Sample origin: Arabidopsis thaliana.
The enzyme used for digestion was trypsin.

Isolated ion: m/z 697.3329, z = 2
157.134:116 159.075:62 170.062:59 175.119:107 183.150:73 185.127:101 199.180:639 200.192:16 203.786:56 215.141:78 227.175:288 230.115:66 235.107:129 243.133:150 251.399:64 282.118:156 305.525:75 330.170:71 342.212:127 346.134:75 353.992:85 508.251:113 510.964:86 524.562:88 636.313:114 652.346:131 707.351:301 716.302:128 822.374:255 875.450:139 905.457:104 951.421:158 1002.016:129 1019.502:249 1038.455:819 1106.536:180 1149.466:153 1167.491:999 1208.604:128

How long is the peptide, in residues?
The peptide is 12 residues long.

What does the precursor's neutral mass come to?
(m/z − 1.00728) × 2 = 1392.651 Da.

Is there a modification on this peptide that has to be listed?
Modifications to report: none.

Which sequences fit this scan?
- LLESEDAQDFAR, almost certain, 99%

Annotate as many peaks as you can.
{"175.119": "y1", "508.251": "y4", "636.313": "y5", "707.351": "y6", "822.374": "y7", "951.421": "y8", "1038.455": "y9", "1167.491": "y10", "227.175": "b2", "199.180": "a2", "215.141": "LE-CO internal", "243.133": "LE internal"}

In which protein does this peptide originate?
(thale cress) hypothetical protein (AT9943_LOCUS19072, A0A7G2FEF0), residues 813 to 824; it is shared, with other genes numbering 1.

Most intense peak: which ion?
The ion y10 accounts for m/z 1167.491: the last 10 residues (ESEDAQDFAR), charge 1+.

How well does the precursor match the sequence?
The calculated m/z equals 697.3333; accordingly, the error equals -0.6 ppm.